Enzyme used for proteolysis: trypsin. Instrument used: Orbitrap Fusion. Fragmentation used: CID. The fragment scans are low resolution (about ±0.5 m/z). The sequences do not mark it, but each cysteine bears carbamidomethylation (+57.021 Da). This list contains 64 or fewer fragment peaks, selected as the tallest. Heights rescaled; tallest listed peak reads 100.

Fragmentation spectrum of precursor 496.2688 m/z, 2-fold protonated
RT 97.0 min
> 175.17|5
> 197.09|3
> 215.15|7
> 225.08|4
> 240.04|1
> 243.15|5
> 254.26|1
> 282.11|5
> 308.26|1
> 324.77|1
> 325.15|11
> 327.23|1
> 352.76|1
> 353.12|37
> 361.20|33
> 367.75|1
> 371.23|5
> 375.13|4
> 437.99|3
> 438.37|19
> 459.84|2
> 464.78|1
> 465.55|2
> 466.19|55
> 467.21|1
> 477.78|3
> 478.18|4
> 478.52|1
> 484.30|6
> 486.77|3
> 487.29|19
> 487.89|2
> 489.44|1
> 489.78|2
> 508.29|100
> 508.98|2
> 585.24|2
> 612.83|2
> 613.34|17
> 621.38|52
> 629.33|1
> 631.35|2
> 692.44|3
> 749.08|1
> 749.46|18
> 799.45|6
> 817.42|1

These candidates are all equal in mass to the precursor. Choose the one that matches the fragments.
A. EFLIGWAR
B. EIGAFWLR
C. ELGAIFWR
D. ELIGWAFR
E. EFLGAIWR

C; ELGAIFWR. Matched b and y ions: 3 for A, 8 for B, 12 for C, 5 for D and 4 for E.

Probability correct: 99%
Identified fragments: y1 175.17, y2 361.20, y3 508.29, y4 621.38, y5 692.44, y6 749.46, b2 243.15, b4 371.23, b5 484.30, b2-H2O 225.08, b3-H2O 282.11, b4-H2O 353.12, b6-H2O 613.34, b7-H2O 799.45, a2 215.15, precursor-H2O 2+ 487.29